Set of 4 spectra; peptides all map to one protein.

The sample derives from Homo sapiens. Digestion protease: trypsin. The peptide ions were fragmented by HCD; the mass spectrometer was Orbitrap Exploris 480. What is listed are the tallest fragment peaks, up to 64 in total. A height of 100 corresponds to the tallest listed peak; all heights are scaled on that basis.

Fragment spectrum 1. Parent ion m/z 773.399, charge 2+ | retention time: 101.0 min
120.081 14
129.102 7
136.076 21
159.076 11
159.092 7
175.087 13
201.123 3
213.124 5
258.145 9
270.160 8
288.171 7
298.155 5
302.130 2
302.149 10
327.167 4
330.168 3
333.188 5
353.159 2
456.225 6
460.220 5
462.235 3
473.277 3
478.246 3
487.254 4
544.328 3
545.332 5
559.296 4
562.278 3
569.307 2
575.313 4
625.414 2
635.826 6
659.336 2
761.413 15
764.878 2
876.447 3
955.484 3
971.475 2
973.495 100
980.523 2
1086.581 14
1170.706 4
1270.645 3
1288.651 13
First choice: SAVW(+15.99)LPDSVLEASR
Conf.: good, 90%
Close rivals: none in contention
Marked peaks:
mz,ion
333.19,y3
462.24,y4
575.31,y5
761.41,y7
876.45,y8
973.50,y9
487.25,y9++
1086.58,y10
1288.65,y11
159.08,b2
258.15,b3
460.22,b4
971.48,b9
955.48,y9-H2O
478.25,y9-H2O++
1270.65,y11-H2O
635.83,y11-H2O++
764.88,p-NH3++
302.15,internal VW(+15.99)
159.09,imm W

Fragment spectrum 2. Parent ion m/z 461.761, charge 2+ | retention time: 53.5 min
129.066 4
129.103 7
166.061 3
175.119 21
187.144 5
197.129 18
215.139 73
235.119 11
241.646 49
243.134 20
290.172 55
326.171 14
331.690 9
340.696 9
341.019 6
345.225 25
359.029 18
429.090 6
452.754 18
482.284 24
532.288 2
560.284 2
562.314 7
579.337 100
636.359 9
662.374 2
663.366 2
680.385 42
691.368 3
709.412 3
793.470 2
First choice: EITPHAVR
Conf.: firm, 99%
Close rivals: none in contention
Marked peaks:
mz,ion
175.12,y1
345.23,y3
482.28,y4
241.65,y4++
579.34,y5
290.17,y5++
680.39,y6
340.70,y6++
793.47,y7
243.13,b2
562.31,y5-NH3
662.37,y6-H2O
331.69,y6-H2O++
326.17,b3-H2O
560.28,b5-H2O
215.14,a2
452.75,p-H2O++
235.12,internal PH

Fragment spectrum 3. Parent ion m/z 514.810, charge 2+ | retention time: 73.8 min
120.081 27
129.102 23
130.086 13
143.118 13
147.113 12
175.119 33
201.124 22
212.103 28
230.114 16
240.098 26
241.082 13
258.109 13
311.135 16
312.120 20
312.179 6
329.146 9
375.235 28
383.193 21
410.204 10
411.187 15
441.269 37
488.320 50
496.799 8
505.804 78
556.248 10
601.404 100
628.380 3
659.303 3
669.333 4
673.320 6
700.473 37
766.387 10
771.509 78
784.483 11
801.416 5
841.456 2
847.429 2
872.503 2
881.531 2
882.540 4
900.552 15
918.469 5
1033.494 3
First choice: QEAVLLTVR
Conf.: firm, 99%
Close rivals: none in contention
Marked peaks:
mz,ion
175.12,y1
375.24,y3
488.32,y4
601.40,y5
700.47,y6
771.51,y7
900.55,y8
258.11,b2
329.15,b3
882.54,y8-H2O
240.10,b2-H2O
241.08,b2-NH3
311.14,b3-H2O
312.12,b3-NH3
410.20,b4-H2O
411.19,b4-NH3
230.11,a2
505.80,p-H2O++
201.12,internal TV

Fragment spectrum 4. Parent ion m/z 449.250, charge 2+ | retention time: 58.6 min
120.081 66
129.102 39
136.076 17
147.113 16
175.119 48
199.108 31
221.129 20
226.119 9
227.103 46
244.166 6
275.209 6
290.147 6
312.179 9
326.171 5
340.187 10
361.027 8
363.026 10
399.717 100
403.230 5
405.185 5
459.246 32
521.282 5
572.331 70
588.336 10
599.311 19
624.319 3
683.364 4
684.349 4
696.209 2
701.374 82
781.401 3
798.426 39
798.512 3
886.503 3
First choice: VPEIFHR
Conf.: firm, 99%
Close rivals: none in contention
Marked peaks:
mz,ion
175.12,y1
312.18,y2
459.25,y3
572.33,y4
701.37,y5
798.43,y6
399.72,y6++
326.17,b3
683.36,y5-H2O
684.35,y5-NH3
781.40,y6-NH3
199.11,internal PE-CO
227.10,internal PE
340.19,internal PEI
624.32,internal PEIFH
120.08,imm F

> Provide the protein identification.
DNA topoisomerase 3-alpha (TOP3A, Q13472).

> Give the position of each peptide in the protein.
EITPHAVR (180-187), VPEIFHR (263-269), SAVWLPDSVLEASR (687-700), QEAVLLTVR (817-825).

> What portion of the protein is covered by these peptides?
Of the 1001 residues in the protein, the peptides cover 38, or 4%.